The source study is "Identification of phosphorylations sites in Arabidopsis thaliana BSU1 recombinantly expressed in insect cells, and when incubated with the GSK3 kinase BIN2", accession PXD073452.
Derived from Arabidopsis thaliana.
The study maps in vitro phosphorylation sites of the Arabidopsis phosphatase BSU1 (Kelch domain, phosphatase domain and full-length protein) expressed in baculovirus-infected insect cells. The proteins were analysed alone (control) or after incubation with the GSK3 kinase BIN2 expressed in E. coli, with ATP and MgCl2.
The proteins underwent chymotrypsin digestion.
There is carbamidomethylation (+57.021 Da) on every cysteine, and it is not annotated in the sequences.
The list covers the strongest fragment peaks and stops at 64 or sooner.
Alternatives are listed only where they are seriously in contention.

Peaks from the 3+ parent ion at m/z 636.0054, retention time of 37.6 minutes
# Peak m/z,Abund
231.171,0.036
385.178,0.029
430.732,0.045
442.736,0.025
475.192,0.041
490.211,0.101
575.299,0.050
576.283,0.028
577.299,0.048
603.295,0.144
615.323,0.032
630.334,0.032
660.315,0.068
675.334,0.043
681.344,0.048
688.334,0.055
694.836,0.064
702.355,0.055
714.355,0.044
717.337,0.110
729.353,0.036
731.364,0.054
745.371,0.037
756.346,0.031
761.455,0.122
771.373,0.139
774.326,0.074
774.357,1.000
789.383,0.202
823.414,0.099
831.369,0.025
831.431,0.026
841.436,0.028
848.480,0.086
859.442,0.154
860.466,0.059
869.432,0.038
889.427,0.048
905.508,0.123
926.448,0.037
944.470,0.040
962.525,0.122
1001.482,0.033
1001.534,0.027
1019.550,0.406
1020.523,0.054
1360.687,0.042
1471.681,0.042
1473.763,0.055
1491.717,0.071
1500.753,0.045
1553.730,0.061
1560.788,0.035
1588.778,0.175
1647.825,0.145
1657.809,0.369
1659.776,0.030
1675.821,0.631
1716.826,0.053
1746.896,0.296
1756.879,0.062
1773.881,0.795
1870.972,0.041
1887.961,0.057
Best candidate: KGSCGIGGGIGGGSSRISSVL
Conf.: strong, 90%
Modified residues: only the fixed ones; Calculated mass: 1904.9738 Da
Peak assignments: y_2 231.171; b_5 490.211; a_6 575.299; b_6 603.295; y_14-17^2 615.323; parent-17^3 630.334; b_7 660.315; b_16^2 694.836; b_8 717.337; b_9-18 756.346; y_7 761.455; b_9 774.357; y_8 848.480; b_10-18 869.432; y_9 905.508; b_11-18 926.448; b_11 944.470; y_10 962.525; b_12 1001.482; y_11-18 1001.534; y_11 1019.550; a_18 1560.788; b_18 1588.778; a_19 1647.825; b_19-18 1657.809; b_19 1675.821; b_20-18 1756.879